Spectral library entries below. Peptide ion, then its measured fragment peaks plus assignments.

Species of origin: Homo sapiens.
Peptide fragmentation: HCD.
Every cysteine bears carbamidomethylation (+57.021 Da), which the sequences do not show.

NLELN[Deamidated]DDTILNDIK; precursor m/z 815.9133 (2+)
120.08	13	?
129.10	11	y(1)-H2O
135.11	4	?
136.08	10	?
146.92	5	?
147.11	7	y(1)
159.09	5	?
175.12	7	?
178.52	4	?
183.11	12	?
185.17	5	?
200.14	100	a(2)
203.80	5	?
211.11	14	b(2)-NH3
213.16	6	?
215.14	9	int(TI)
228.13	97	b(2)
233.16	5	?
243.14	5	int(LE)
243.21	5	?
253.73	6	?
260.20	9	y(2)
298.14	6	?
313.46	6	?
340.15	8	b(3)-NH3
357.18	81	b(3)
362.13	6	?
371.16	14	?
483.78	6	?
489.27	7	y(4)
502.16	12	?
602.35	33	y(5)
931.51	10	y(8)
1046.54	9	y(9)
1089.53	8	?
1161.56	85	y(10)
1274.65	51	y(11)
1403.69	13	y(12)
1404.71	9	?
1438.61	8	?
ID confidence: 0.99

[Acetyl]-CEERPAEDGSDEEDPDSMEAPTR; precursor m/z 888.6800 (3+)
175.12	4	y(1)
185.09	4	int(DP-CO)
191.18	3	?
213.09	14	int(DP)
217.08	4	int(ED-CO)
241.08	4	?
245.08	14	int(ED)
282.11	5	?
300.12	8	b(4)-H2O(2+)
328.11	5	int(DPD)
356.19	4	y(3)-NH3
373.22	51	y(3)
413.36	3	?
431.16	4	int(PDSM)
444.26	48	y(4)
493.23	5	y(9)-H2O(2+)
502.23	53	y(9)(2+)
516.23	4	?
559.75	4	y(10)(2+)
573.30	33	y(5)
600.21	7	b(4)-NH3
619.26	5	?
704.34	20	y(6)
768.30	8	b(6)-NH3
791.36	29	y(7)
897.34	12	b(7)-NH3
906.38	22	?
914.37	6	b(7)
1003.45	100	y(9)
1029.37	6	?
1086.43	6	b(9)
1118.49	23	y(10)
1156.43	8	b(10)-NH3
1173.44	6	b(10)
1247.49	7	?
1271.46	6	b(11)-NH3
1272.47	6	b(11)-NH3 iso1
1291.04	5	?
1644.56	14	b(14)-NH3
1661.60	8	b(14)
ID confidence: 0.99

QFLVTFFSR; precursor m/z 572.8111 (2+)
83.06	5	?
84.05	8	imm(Q-NH3)
86.10	100	imm(L/I)
92.57	3	?
101.07	11	a(1)
110.07	4	?
120.08	26	imm(F)
129.10	4	?
157.13	4	?
159.09	12	?
173.13	5	?
175.12	15	y(1)
185.16	9	?
230.13	32	?
231.11	23	?
233.17	3	?
248.14	30	a(2)
258.12	29	b(2)-H2O
259.11	4	b(2)-NH3
262.15	4	y(2)
276.13	19	b(2)
371.21	13	b(3)-H2O
372.19	16	b(3)-NH3
389.22	12	b(3)
409.22	10	y(3)
458.31	6	?
470.28	5	b(4)-H2O
478.28	14	?
542.74	4	?
543.24	10	?
556.29	17	y(4)
557.29	4	?
563.81	37	precursor-H2O(2+)
584.37	4	?
657.33	94	y(5)
756.40	54	y(6)
838.50	4	?
869.49	55	y(7)
871.48	3	?
1016.55	9	y(8)
ID confidence: 0.99